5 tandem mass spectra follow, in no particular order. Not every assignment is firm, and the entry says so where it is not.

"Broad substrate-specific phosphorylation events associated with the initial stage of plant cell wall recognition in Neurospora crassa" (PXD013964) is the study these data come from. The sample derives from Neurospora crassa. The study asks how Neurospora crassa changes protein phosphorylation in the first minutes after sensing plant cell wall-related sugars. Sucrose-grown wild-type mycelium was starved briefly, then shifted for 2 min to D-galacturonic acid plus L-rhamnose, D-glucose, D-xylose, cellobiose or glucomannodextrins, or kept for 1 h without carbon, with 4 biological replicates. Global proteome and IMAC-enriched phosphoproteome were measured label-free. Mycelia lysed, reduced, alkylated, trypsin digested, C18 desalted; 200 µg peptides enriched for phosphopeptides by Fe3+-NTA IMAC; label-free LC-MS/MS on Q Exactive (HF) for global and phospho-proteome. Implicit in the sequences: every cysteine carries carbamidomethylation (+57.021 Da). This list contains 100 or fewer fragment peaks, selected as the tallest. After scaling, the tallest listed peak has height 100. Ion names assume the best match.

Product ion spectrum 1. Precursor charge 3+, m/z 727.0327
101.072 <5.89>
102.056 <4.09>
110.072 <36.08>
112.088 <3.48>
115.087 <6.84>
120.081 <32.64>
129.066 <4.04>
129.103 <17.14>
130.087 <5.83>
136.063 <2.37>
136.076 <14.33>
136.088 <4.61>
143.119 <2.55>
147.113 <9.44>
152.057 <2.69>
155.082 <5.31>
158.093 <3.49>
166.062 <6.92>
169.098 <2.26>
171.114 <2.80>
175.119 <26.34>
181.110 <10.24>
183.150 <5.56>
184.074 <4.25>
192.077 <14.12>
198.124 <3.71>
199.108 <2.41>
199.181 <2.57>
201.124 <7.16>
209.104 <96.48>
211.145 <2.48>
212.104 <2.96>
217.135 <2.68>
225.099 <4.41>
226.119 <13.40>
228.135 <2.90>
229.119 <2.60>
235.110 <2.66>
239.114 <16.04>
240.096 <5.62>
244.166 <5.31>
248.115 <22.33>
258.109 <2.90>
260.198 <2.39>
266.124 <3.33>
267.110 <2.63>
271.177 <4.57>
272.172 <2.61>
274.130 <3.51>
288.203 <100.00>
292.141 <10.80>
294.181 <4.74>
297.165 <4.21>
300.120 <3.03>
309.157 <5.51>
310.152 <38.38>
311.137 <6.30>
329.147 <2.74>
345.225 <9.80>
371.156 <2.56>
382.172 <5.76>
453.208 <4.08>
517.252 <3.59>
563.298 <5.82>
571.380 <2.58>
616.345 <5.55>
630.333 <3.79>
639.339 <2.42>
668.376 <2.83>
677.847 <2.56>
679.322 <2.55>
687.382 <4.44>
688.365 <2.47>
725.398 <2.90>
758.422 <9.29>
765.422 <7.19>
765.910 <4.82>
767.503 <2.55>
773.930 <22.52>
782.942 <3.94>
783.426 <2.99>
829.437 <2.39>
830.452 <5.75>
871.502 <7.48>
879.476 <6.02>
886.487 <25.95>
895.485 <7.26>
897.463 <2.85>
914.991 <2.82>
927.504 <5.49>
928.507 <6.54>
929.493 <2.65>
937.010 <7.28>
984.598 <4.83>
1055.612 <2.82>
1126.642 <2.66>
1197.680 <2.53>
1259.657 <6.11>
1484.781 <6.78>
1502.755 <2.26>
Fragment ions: y1 +R 175.119, y2 +I 288.203, y5 +VND 616.345, b2 +AH 209.104, b3 +T 310.152, y1-NH3 158.093, y2-NH3 271.177, y8-H3PO4 879.476, y13-H3PO4++ 725.398, y14-H3PO4++ 773.930, y16-H3PO4++ 886.487, y17-H3PO4++ 937.010, b3-H2O 292.141, b17-H3PO4++ 897.463, a2 181.110, int. VA-CO 143.119, int. VA 171.114, int. PQ-CO 198.124, int. TP 199.108, int. DI-CO 201.124, int. PQ 226.119, int. DI 229.119, int. HT 239.114, int. VND 329.147, immonium Q 101.072, immonium H 110.072, immonium R-NH3 112.088, immonium F 120.081
Sequences that fit:
1. AHTPQPPFVARPPS[+79.9663]VNDIR (secure)
Error: +1.3 ppm
Observed mass: 2178.076 Da

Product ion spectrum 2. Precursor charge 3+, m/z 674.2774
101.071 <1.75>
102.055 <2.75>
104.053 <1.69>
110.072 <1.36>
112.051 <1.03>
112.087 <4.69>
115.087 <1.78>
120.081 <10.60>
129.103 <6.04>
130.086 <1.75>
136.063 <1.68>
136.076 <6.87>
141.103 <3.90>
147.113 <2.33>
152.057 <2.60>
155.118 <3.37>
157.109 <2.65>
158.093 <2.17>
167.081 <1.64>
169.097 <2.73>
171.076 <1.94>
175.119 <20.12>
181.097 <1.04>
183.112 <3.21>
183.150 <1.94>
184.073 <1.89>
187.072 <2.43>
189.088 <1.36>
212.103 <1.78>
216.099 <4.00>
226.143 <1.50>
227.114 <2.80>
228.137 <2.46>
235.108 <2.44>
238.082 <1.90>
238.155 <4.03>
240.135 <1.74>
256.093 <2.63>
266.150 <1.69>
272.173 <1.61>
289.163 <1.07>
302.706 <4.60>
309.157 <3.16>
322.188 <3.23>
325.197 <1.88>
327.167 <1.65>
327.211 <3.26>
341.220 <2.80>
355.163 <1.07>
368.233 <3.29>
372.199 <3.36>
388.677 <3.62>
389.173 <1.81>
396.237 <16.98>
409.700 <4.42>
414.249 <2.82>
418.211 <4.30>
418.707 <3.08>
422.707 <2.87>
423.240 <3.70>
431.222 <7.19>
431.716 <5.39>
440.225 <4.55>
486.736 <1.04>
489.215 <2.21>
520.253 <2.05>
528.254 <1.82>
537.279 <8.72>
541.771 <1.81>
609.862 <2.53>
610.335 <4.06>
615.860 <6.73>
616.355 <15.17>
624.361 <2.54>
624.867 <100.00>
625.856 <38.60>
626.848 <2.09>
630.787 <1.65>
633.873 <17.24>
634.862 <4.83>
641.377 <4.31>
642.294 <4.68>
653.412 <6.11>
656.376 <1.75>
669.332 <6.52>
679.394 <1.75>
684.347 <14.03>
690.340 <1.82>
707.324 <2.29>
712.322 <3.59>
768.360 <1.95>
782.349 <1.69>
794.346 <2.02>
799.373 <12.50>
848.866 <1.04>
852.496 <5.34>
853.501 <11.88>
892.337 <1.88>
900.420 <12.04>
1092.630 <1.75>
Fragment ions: y1 +R 175.119, y2 +F 322.188, y4 +NT 537.279, y5 +F 684.347, y6 +D 799.373, y7 +T 900.420, b3 +SRQ 372.199, y1-H2O 157.109, y1-NH3 158.093, y4-NH3 520.253, y6-NH3 782.349, y9-H3PO4++ 541.771, b2-NH3 227.114, b5-H3PO4 528.254, b6-H3PO4 642.294, immonium Q 101.071, immonium R-NH3 112.087, immonium F 120.081
Sequences that fit:
1. SRQS[+79.9663]SNTS[+79.9663]LTDFNTFR (outside chance)
2. SRQSS[+79.9663]NTS[+79.9663]LTDFNTFR (outside chance)
3. SRQS[+79.9663]SNT[+79.9663]SLTDFNTFR (outside chance)
4. SRQSS[+79.9663]NT[+79.9663]SLTDFNTFR (outside chance)
Observed mass: 2019.810 Da

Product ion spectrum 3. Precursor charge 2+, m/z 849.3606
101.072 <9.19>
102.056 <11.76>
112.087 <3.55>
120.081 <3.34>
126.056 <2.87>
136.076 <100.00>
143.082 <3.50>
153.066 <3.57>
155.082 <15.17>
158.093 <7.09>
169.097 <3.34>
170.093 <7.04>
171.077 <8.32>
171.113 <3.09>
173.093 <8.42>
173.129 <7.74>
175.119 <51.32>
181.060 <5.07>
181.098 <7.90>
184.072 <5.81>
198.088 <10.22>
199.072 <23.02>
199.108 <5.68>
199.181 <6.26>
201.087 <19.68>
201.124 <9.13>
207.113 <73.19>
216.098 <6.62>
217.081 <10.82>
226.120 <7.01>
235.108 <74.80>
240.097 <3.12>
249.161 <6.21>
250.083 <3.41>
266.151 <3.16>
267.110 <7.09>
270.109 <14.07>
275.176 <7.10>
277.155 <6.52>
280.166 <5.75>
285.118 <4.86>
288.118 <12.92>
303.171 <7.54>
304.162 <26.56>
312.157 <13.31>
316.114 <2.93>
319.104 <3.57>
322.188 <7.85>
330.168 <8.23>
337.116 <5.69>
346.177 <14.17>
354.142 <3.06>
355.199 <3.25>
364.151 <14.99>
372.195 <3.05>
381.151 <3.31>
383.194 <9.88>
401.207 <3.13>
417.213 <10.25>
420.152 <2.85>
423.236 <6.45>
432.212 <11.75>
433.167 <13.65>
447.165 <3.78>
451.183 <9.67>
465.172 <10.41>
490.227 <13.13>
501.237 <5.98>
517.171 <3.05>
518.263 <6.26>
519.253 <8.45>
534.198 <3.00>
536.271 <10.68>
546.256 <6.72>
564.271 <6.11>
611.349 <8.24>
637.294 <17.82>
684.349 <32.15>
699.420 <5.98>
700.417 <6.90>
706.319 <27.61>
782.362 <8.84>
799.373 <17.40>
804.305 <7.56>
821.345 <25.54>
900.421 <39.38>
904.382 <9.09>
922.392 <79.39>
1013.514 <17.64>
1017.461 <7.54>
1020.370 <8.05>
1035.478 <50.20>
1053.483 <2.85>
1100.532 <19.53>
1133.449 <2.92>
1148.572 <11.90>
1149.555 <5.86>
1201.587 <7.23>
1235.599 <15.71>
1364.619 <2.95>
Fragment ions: y1 +R 175.119, y2 +F 322.188, y3 +T 423.236, y5 +FN 684.349, y6 +D 799.373, y7 +T 900.421, y8 +L 1013.514, y9 +S 1100.532, y10 +T 1201.587, b2 +QS 216.098, y1-NH3 158.093, b2-H2O 198.088, b2-NH3 199.072, b3-H3PO4 285.118, a1 101.072, int. LTD-H2O 312.157, int. LTD 330.168, int. TDF 364.151, immonium R-NH3 112.087, immonium F 120.081
Sequences that fit:
1. QSS[+79.9663]NTSLTDFNTFR (probable)
Error: -1.6 ppm
Observed mass: 1696.707 Da

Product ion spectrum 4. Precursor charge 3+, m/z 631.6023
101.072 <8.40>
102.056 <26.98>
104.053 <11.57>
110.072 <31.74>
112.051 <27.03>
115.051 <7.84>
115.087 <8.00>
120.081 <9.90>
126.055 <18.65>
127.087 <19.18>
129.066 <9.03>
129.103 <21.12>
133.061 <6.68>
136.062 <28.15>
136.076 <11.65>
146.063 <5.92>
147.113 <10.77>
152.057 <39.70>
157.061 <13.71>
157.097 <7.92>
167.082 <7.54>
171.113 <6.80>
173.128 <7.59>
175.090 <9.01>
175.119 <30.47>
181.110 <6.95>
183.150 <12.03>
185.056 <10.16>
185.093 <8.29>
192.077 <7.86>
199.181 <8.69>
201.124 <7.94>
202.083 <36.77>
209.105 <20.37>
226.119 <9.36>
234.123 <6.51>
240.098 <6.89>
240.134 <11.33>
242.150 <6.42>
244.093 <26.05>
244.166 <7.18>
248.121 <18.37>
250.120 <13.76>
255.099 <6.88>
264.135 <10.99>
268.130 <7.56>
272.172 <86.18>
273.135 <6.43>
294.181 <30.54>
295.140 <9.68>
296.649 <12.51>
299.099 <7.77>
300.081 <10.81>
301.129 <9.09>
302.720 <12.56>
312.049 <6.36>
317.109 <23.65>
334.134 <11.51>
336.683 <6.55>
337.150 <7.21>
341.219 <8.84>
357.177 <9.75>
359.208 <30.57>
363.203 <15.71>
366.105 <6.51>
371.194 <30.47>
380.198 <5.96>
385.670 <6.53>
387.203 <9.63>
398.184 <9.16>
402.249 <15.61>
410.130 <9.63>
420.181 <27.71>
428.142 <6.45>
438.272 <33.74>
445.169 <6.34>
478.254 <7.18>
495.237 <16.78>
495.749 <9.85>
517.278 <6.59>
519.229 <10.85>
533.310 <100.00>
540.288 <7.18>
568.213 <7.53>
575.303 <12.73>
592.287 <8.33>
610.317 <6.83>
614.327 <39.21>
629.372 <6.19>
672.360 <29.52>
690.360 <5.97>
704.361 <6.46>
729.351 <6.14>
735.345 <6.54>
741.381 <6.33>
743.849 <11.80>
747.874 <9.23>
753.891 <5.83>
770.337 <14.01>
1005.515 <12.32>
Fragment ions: y1 +R 175.119, y2 +P 272.172, y6 770.337, y6++ 385.670, b2 +SN 202.083, b3 +D 317.109, b4 +Q 445.169, y4-H3PO4 478.254, y5-H3PO4 575.303, y6-H3PO4 672.360, y6-H3PO4++ 336.683, y7-H3PO4++ 420.181, y9-H3PO4++ 519.229, b2-NH3 185.056, b3-H2O 299.099, b3-NH3 300.081, b4-NH3 428.142, int. DQL 357.177, int. PTS[+79.9663] 366.105, immonium Q 101.072, immonium H 110.072
Sequences that fit:
1. SNDQLLSPTS[+79.9663]PPHS[+79.9663]PR (probable)
2. SNDQLLSPT[+79.9663]SPPHS[+79.9663]PR (outside chance)
Error: -0.8 ppm
Observed mass: 1891.785 Da

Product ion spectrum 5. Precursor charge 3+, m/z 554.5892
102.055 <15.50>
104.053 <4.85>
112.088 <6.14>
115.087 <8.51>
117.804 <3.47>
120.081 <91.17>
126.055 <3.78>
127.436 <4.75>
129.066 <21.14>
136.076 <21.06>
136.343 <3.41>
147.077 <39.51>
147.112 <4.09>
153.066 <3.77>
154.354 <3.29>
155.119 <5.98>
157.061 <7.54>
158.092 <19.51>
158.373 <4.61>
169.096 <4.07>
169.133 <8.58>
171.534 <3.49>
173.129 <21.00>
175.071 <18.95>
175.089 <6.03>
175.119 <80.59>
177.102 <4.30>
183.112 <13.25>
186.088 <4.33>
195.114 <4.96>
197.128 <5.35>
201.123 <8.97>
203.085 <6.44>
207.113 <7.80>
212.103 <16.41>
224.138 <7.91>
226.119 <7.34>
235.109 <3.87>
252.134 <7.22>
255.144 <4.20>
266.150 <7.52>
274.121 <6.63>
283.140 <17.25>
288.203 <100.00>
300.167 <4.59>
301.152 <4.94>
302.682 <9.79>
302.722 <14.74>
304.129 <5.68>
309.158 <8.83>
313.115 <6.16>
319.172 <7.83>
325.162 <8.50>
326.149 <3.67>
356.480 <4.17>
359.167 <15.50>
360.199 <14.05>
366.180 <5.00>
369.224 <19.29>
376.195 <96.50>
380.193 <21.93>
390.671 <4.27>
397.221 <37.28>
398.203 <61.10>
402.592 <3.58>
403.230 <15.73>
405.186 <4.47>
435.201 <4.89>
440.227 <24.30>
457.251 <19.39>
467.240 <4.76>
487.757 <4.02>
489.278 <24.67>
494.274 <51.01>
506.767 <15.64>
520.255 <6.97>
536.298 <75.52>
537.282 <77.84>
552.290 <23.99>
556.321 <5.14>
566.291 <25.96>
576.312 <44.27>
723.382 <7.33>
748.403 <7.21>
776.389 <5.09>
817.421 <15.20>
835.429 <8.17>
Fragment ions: y1 +R 175.119, y3 +GS 319.172, y4 +G 376.195, y5 +I 489.278, y6 +S 576.312, y7 +F 723.382, b2 +VT 201.123, y1-NH3 158.092, y4-NH3 359.167, b2-H2O 183.112, b6-H3PO4 566.291, a2 173.129, int. PQG 283.140, immonium R-NH3 112.088, immonium F 120.081
Sequences that fit:
1. VTT[+79.9663]PQGSTSFSIGGSR (uncertain)
2. VTTPQGS[+79.9663]TSFSIGGSR (outside chance)
3. VTTPQGST[+79.9663]SFSIGGSR (outside chance)
4. VTTPQGSTS[+79.9663]FSIGGSR (outside chance)
Observed mass: 1660.746 Da